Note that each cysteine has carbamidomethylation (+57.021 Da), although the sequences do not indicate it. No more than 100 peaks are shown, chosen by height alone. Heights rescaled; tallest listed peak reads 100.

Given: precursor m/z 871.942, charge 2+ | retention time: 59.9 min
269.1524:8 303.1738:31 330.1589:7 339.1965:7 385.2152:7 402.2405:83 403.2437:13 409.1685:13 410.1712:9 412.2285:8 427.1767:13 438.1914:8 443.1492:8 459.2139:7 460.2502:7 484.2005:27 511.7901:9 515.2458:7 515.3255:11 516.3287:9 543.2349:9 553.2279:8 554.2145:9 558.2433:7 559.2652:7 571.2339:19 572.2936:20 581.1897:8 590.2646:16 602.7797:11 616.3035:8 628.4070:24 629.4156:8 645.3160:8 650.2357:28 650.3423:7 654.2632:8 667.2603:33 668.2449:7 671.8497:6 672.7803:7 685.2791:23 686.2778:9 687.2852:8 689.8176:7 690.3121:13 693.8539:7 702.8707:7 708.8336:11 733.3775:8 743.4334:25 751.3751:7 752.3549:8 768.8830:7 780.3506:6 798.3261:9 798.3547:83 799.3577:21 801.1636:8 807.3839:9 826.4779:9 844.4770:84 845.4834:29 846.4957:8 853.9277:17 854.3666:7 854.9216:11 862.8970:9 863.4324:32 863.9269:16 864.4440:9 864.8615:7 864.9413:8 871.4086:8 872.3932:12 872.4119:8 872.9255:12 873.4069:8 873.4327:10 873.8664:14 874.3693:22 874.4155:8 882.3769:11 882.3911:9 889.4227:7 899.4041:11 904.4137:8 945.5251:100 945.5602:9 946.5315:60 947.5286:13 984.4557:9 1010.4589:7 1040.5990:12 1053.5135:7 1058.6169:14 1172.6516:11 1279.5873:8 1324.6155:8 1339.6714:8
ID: [Gln->pyro-Glu]-QIDSGSNLTTDLIVQR, near certain, 99%
Formula: C73H123N21O28 | Theoretical neutral mass: 1741.8846 Da | Neutral mass: 1741.869 Da
Peak identities: y2 = 303.17, y3 = 402.24, y4 = 515.33, y5 = 628.41, y6 = 743.43, y7 = 844.48, y8 = 945.53, y9 = 1058.62, y10 = 1172.65, b4 = 427.18, b5 = 484.20, b6 = 571.23, b7 = 685.28, b8 = 798.35, b9 = 899.40, y3-NH3 = 385.22, y7-H2O = 826.48, y9-H2O = 1040.60, y12-NH3(2+) = 650.34, y13-NH3(2+) = 693.85, y14-NH3(2+) = 751.38, b4-H2O = 409.17, b6-H2O = 553.23, b6-NH3 = 554.21, b7-H2O = 667.26, b7-NH3 = 668.24, b8-H2O = 780.35, b9-NH3 = 882.38, b13-NH3 = 1324.62, a6 = 543.23, a9 = 871.41, p-NH3(2+) = 863.43, y3 13C = 403.24, y5 13C = 629.42, b7 13C = 686.28, b8 13C = 799.36, y7 13C = 845.48, p-NH3(2+) 13C = 863.93, a9 13C = 872.41, y8 13C = 946.53, y8 13C2 = 947.53

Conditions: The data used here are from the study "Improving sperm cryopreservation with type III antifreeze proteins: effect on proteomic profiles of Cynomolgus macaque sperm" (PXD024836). Sample conditions: organism: Macaca fascicularis; material: sperm. Proteins were subjected to digestion with trypsin. The instrument used was timsTOF Pro.